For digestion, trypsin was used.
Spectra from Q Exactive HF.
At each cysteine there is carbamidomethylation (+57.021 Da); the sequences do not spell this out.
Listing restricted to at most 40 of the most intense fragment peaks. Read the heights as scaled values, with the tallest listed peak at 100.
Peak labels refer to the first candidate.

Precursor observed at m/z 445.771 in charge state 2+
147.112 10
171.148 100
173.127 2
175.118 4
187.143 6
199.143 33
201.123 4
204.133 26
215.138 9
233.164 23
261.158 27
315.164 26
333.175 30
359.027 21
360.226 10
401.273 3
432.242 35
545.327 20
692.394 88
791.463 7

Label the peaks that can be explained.
y1+ at 147.112, y2+ at 204.133, y3+ at 333.175, y4+ at 432.242, y5+ at 545.327, y6+ at 692.394, y7+ at 791.463, b2+ at 199.143, y3-H2O+ at 315.164, a2+ at 171.148, int FL-CO at 233.164, int FL at 261.158, int VFL at 360.226

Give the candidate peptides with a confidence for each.
VVFLVEGK
How sure: 0.99

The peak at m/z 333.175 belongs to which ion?
The signal at m/z 333.175 corresponds to y3+, namely the last 3 residues (EGK), charge 1+.